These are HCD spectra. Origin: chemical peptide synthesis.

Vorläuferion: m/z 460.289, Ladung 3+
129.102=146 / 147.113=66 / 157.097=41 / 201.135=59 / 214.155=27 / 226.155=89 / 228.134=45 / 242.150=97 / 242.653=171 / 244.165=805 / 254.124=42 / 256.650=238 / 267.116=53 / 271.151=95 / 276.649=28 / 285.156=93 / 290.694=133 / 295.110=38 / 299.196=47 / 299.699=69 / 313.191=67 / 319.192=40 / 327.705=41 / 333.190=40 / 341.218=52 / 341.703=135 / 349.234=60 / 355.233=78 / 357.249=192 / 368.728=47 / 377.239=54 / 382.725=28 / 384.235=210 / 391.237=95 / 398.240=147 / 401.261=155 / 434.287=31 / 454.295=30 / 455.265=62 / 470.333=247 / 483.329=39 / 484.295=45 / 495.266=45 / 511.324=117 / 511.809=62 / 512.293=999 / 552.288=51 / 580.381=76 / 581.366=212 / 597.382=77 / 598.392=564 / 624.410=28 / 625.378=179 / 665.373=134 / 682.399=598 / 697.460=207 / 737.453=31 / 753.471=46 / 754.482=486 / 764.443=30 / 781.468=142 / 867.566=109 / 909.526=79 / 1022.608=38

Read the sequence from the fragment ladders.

Neutral precursor mass: 1377.845 Da, from m/z 460.289 at charge 3+.

y ladder, read from the C-terminal end, beginning with water plus a proton (19.018):
y1 147.113: +128.095 = K
y2 244.165: +97.052 = P
y3 357.249: +113.084 = L/I
y4 470.333: +113.084 = L/I
y5 598.392: +128.059 = Q
y6 697.460: +99.068 = V
y7 754.482: +57.022 = G
y8 867.566: +113.084 = L/I
Gap from the last y ion to MH+: 511.29 = residues left unassigned

Starting from a proton (1.007), the b series reads from the N-terminus:
b2 271.151: +270.144 = possibly N + R (order not shown)
b3 384.235: +113.084 = L/I
b4 512.293: +128.058 = Q
b5 625.378: +113.085 = L/I
b6 682.399: +57.021 = G
b7 781.468: +99.069 = V
b8 909.526: +128.058 = Q
b9 1022.608: +113.082 = L/I
The gap from the last b ion to the whole peptide (MH+, less water) is 338.23, which corresponds to residues left unassigned

Putting the steps together: [270.144]LQLGVQLLPK. This is not a full sequence. I and L are not distinguished.

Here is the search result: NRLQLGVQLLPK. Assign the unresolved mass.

The gap of 270.144 is NR, calculated 270.144.
Total: 1377.846 Da calculated, 1377.845 Da from the precursor.

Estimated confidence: high, 99%
Assigned peaks: 512.293 [b4]; 244.165 [y2]; 682.399 [b6]; 598.392 [y5]; 754.482 [y7]; 470.333 [y4]; 256.650 [b4^2+]; 581.366 [y5-NH3]; 384.235 [b3]; 697.460 [y6]; 357.249 [y3]; 625.378 [b5]; 398.240 [QLGV internal]; 129.102 [y1-H2O]; 781.468 [b7]; 341.703 [b6^2+]; 665.373 [b6-NH3]; 867.566 [y8]; 242.150 [LQ internal]; 391.237 [b7^2+]; 271.151 [b2]; 285.156 [GVQ internal]; 226.155 [y2-H2O]; 909.526 [b8]; 355.233 [LQL internal]; 597.382 [a5]; 299.699 [y5^2+]; 313.191 [b5^2+]; 147.113 [y1]; 511.809 [b9^2+]; 455.265 [b8^2+]; 349.234 [y6^2+]; 341.218 [VQL internal]; 753.471 [a7]; 495.266 [b4-NH3]; 228.134 [VQ internal]; 484.295 [a4]; 254.124 [b2-NH3]; 157.097 [GV internal]; 333.190 [b6-NH3^2+]; 1022.608 [b9]; 737.453 [y7-NH3]; 434.287 [y8^2+]; 764.443 [b7-NH3]; 382.725 [b7-NH3^2+]; 214.155 [LQ-CO internal]